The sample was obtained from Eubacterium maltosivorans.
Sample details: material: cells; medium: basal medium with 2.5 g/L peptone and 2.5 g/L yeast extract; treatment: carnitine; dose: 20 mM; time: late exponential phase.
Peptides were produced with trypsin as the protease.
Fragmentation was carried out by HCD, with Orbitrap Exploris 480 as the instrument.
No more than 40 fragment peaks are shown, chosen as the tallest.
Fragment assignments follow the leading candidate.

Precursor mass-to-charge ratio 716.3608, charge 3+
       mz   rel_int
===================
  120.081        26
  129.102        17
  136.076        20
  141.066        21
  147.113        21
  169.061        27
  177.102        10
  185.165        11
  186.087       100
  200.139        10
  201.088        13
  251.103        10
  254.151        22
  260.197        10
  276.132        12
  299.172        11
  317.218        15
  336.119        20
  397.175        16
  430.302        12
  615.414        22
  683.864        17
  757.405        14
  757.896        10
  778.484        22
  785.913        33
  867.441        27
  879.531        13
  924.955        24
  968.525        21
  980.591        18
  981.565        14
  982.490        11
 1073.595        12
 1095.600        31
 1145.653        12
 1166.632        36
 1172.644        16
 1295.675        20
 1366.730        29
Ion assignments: 186.087 -> b2 | 1166.632 -> y11 | 785.913 -> y15++ | 1095.600 -> y10 | 1366.730 -> y13 | 867.441 -> y16++ | 169.061 -> b2-NH3 | 120.081 -> Imm-F | 924.955 -> y17++ | 778.484 -> y7 | 615.414 -> y6 | 147.113 -> y1 | 336.119 -> internal DYG | 1295.675 -> y12 | 136.076 -> Imm-Y | 980.591 -> y9 | 129.102 -> y1-H2O | 683.864 -> y13++ | 397.175 -> b4-NH3 | 317.218 -> y3 | 757.405 -> y14++ | 879.531 -> y8 | 201.088 -> internal AE | 430.302 -> y4 | 276.132 -> internal GFA | 299.172 -> b3 | 260.197 -> y2
Proposed peptide: ANIDYGFAEADTTYGKLGIK - high
Mods: none
Chemical formula: C97H147N23O32
Calculated mass: 2146.0582 Da
Error: +1.1 ppm
Protein: Small ribosomal subunit protein uS3 (rpsC, A0A4P9C8C9)
Stretches of unproven order: A1-N2, G15-K16